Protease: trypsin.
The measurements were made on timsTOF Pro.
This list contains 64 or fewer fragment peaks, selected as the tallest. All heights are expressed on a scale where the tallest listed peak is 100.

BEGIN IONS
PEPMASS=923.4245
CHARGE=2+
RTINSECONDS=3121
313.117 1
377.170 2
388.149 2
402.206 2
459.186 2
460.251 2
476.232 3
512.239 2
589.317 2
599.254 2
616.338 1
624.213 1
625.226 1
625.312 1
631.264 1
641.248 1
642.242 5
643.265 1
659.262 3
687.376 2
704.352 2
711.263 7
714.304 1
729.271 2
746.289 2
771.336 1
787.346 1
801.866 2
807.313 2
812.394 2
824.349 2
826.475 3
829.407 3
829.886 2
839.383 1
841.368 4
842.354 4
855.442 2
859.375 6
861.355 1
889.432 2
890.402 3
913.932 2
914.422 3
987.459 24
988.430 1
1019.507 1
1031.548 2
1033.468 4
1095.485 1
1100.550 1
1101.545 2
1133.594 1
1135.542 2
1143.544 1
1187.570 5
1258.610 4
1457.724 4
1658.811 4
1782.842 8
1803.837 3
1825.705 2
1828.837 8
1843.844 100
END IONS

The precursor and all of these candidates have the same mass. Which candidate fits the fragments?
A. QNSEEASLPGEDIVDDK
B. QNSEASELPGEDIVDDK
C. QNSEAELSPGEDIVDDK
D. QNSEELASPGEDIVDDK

A, QNSEEASLPGEDIVDDK. A count of matched b and y ions gives 13 for A, 10 for B, 10 for C and 9 for D.

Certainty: very strong, 99%
Peaks accounted for:
377.17: y3
476.23: y4
589.32: y5
704.35: y6
890.40: y8
987.46: y9
1100.55: y10
1187.57: y11
1258.61: y12
459.19: b4
659.26: b6
746.29: b7
859.38: b8
313.12: b3-NH3
641.25: b6-H2O
642.24: b6-NH3
729.27: b7-NH3
841.37: b8-H2O
842.35: b8-NH3
631.26: a6
914.42: prec-H2O^2+
1101.55: y10 M+1